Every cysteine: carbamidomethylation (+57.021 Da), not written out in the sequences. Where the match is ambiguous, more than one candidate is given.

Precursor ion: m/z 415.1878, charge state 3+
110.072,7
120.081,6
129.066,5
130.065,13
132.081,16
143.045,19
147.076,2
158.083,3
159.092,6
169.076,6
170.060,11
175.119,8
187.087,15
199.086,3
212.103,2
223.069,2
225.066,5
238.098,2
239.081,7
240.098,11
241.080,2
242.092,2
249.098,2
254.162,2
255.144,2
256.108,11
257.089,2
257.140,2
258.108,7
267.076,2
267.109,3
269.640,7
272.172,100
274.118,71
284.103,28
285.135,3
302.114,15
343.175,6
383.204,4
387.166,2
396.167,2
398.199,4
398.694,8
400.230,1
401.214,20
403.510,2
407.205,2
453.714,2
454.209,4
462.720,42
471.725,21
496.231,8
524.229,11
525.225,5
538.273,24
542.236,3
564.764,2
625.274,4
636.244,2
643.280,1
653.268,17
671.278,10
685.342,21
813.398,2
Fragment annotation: 272.172 y2, 274.118 a2, 462.720 y7-H2O(2+), 284.103 b2-H2O, 538.273 y4, 685.342 y5, 471.725 y7(2+), 401.214 y3, 302.114 b2, 240.098 internal EQ-H2O, 175.119 y1, 398.694 y6-NH3(2+), 110.072 imm H, 258.108 internal EQ, 269.640 y4(2+), 343.175 y5(2+), 120.081 imm F, 159.092 imm W, 383.204 y3-H2O, 285.135 internal FH, 267.109 internal HQ(deam), 542.236 internal EQFH, 255.144 y2-NH3, 254.162 y2-H2O, 813.398 y6, 407.205 y6(2+), 257.140 internal FH-CO, 564.764 y8(2+)
Candidates, best first:
1. DWEQFHQ(deam)PR 99%
Modified residues: deamidation on Q7 | Chemical formula: C56H74N16O17 | Calculated mass: 1242.5418 Da | Mass error: -0.2 ppm | Cleavages seen: 8 of 8 | Organism: Homo sapiens | Neutral mass: 1242.542 Da | Order not fixed by the main ion series: none

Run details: The sample was sourced from Homo sapiens. The digesting enzyme was trypsin. These are HCD spectra.